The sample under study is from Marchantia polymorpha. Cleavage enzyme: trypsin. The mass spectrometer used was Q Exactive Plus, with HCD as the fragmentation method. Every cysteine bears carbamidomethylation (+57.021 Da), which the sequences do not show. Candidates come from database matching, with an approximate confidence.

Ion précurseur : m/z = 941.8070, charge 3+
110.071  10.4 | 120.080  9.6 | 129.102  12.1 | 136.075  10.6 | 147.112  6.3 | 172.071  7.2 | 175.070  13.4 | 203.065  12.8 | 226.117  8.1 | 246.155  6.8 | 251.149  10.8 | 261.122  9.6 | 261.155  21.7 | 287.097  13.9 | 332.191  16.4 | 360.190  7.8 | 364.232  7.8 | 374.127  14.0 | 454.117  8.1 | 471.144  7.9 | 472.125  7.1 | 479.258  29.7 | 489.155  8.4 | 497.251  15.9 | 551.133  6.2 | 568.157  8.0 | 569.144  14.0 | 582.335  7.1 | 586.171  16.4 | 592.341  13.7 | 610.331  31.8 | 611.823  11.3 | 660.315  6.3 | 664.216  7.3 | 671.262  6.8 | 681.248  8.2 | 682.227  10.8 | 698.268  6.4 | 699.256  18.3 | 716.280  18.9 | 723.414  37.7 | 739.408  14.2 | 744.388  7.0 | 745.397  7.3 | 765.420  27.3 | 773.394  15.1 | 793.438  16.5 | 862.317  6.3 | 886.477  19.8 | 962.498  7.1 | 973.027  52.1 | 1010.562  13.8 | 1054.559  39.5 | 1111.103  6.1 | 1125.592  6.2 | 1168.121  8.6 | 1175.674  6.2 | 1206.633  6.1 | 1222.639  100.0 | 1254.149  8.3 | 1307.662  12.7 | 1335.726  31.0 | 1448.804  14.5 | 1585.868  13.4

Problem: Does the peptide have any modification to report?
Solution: No, there is none to report.

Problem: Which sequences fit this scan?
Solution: DSNGDNLYPYVHLLPDGTLFIFANK
Match probability: 0.99

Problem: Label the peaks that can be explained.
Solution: y11 = 1222.639; y17++ = 973.027; y18++ = 1054.559; internal PYVHLL = 723.414; internal PYVHL = 610.331; y12 = 1335.726; y4 = 479.258; y2 = 261.155; b7 = 716.280; b7-NH3 = 699.256; y14++ = 793.438; b6-NH3 = 586.171; y3 = 332.191; internal PYVH = 497.251; y13 = 1448.804; y6 = 739.408; b4 = 374.127; internal NGD = 287.097; y9 = 1010.562; y5 = 592.341; a2 = 175.070; y14 = 1585.868; b2 = 203.065; y1-H2O = 129.102; y11++ = 611.823; internal HL = 251.149; Y immonium = 136.075; H immonium = 110.071; internal YP = 261.122; F immonium = 120.080; y20++ = 1168.121; b5 = 489.155; y22++ = 1254.149; b5-H2O = 471.144; internal PYV = 360.190; internal HLL = 364.232; internal NG = 172.071; b5-NH3 = 472.125; b7-H2O = 698.268; b8-NH3 = 862.317; y1 = 147.112; y10 = 1125.592; y19++ = 1111.103

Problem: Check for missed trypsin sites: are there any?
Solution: No site was missed.

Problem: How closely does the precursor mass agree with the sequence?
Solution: m/z calculated: 941.8045. Resulting error: +2.7 ppm.